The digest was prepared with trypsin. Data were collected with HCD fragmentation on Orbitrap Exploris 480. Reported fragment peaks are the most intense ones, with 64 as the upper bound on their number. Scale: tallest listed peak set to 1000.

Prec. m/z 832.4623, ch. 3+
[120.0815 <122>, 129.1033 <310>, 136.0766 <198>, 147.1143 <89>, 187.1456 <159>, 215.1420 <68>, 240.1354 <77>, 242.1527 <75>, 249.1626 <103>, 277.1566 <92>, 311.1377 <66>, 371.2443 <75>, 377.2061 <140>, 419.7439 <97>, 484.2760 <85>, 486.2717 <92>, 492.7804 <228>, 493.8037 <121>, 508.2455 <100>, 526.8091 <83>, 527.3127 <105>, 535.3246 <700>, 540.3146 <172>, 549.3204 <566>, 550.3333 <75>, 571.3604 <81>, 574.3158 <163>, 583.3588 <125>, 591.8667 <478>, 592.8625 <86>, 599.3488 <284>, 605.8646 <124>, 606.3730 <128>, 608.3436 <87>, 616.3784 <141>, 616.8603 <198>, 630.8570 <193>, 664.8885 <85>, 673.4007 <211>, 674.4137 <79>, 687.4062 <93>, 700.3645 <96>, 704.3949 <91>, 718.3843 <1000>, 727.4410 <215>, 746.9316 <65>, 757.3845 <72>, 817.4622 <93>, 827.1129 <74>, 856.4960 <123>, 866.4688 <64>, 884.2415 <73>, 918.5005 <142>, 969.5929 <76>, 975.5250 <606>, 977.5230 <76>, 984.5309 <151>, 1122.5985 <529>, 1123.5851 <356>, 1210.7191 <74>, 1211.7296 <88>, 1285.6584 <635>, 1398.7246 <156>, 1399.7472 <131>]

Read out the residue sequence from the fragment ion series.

For the precursor at m/z 832.4623 in charge state 3+, the neutral mass is 2494.365 Da.

From a start of water plus a proton (19.018), the y ions read from the C-terminal end:
y1 147.1143: +128.0965 = K
y3 377.2061: +230.0918 = a gap (could be E + T, or M + V, in either order)
y4 508.2455: +131.0394 = M
y6 718.3843: +210.1388 = a gap (could be L/I + P, in either order)
y7 817.4622: +99.0779 = V
y8 918.5005: +101.0383 = T
y9 975.5250: +57.0245 = G
y10 1122.5985: +147.0735 = F
y11 1285.6584: +163.0599 = Y
y12 1398.7246: +113.0662 = L/I
Remaining mass between the last y ion and MH+: 1096.65 = a gap (residues unknown)

b ladder as read from the N-terminus, with a proton (1.007) as the base:
b2 215.1420: +214.1347 = a gap (could be L/I + T, in either order)
b3 371.2443: +156.1023 = R
b4 486.2717: +115.0274 = D
b5 599.3488: +113.0771 = L/I
b6 727.4410: +128.0922 = K
b7 856.4960: +129.0550 = E
b 1210.7191: +354.2231 = a gap (residues unknown)

The complement of y 1398.7246 lies 241.16 from b 856.4960: a gap (could be L/I + Q, in either order)

Combined: [214.1347 Da]RDLKE[241.16 Da]LYFGTV[210.1388 Da]M[230.0918 Da]K. These steps give only the mass of each gap. I and L are not distinguished.

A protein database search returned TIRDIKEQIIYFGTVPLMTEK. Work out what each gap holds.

214.1347: TI, 214.132 by calculation
241.16: QI, 241.143 by calculation
210.1388: PL, 210.137 by calculation
230.0918: TE, 230.090 by calculation
Whole peptide: calculated 2494.351 Da, measured 2494.365.

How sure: firm, 99%
Fragment annotation:
ion	m/z
y6	718.3843
y11	1285.6584
y9	975.5250
b9(2+)	549.3204
y10	1122.5985
y1-H2O	129.1033
b5	599.3488
b8(2+)	492.7804
b6	727.4410
imm(Y)	136.0766
b9-H2O(2+)	540.3146
a2	187.1456
y12	1398.7246
y8	918.5005
y3	377.2061
b10(2+)	605.8646
b7	856.4960
imm(F)	120.0815
int IY-CO	249.1626
y4	508.2455
b7-H2O(2+)	419.7439
y6-H2O	700.3645
y7	817.4622
b11(2+)	687.4062
int IY	277.1566
b4	486.2717
y1	147.1143
b10 iso1	1211.7296
b8-NH3(2+)	484.2760
a5	571.3604
int QI	242.1527
b3	371.2443
b10	1210.7191
b2	215.1420